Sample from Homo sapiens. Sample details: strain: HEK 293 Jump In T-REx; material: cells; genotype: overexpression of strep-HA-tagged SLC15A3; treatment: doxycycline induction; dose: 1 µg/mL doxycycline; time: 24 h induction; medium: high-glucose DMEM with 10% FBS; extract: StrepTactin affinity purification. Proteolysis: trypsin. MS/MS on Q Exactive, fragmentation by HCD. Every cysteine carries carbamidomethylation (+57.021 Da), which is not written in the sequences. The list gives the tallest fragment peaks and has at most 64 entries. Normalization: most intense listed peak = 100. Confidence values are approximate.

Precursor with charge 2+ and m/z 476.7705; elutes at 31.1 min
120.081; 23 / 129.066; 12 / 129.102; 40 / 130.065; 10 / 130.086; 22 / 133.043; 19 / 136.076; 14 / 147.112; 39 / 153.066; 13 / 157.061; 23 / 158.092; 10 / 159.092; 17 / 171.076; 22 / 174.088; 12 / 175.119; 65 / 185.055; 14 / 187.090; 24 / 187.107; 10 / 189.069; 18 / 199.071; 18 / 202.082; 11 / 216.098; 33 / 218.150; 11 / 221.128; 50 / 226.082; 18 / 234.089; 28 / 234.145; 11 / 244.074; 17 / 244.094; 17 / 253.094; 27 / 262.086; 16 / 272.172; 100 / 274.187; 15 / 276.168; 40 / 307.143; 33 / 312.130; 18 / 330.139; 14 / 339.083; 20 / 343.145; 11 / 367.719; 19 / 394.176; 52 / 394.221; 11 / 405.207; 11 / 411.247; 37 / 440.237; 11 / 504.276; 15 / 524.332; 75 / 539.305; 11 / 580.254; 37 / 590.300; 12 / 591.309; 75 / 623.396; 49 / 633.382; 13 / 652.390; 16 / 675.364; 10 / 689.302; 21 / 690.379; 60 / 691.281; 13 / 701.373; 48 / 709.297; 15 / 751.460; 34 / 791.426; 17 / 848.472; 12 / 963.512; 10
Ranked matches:
1) NSQVLHVR (secure)
Mods: none
Calculated mass: 951.5250 Da
Intensity explained: 24%
Taxon: Homo sapiens
Order taken from the database: N1-S2
Assignments:
524.332 → y4
175.119 → y1
623.396 → y5
411.247 → y3
751.460 → y6
367.719 → y6-NH3(2+)
312.130 → b3-H2O
274.187 → y2
185.055 → b2-NH3
330.139 → b3
174.088 → a2
394.221 → y3-NH3
202.082 → b2
158.092 → y1-NH3